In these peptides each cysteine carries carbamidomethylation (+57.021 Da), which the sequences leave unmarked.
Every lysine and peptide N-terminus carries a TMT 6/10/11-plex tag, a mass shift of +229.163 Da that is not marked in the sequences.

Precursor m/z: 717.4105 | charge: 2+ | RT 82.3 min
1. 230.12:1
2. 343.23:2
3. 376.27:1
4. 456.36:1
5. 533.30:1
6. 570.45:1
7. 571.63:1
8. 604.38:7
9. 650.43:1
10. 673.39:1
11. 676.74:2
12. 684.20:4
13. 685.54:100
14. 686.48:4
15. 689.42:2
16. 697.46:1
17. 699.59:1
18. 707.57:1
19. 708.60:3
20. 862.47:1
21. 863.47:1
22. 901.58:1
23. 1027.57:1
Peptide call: LAGLLGM[Oxidation]PFNR
How sure: fairly confident, 90%
Not ruled out: none
Modified residues: oxidation on M7 | Monoisotopic mass: 1432.8063 Da | Precursor error: +0.1 ppm | Share of listed intensity explained: 2% | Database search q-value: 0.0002 | Measured neutral mass: 1432.806 Da | Residues the ladder does not order: L1-R11
Matched peaks:
precursor-H2O 2+: 708.60

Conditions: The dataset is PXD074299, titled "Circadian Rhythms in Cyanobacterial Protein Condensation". The specimen is from Synechococcus elongatus PCC 7942 = FACHB-805. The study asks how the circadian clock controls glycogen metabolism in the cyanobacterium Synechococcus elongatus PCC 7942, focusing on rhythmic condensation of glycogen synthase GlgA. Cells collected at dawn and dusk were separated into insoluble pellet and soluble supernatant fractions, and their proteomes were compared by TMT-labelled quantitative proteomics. Sample conditions: strain: PCC 7942; time: dusk; extract: insoluble pellet fraction. Digestion protease: trypsin. Spectra from Orbitrap Fusion Lumos, fragmentation method CID. Expect fragment mass errors of up to 0.5 m/z.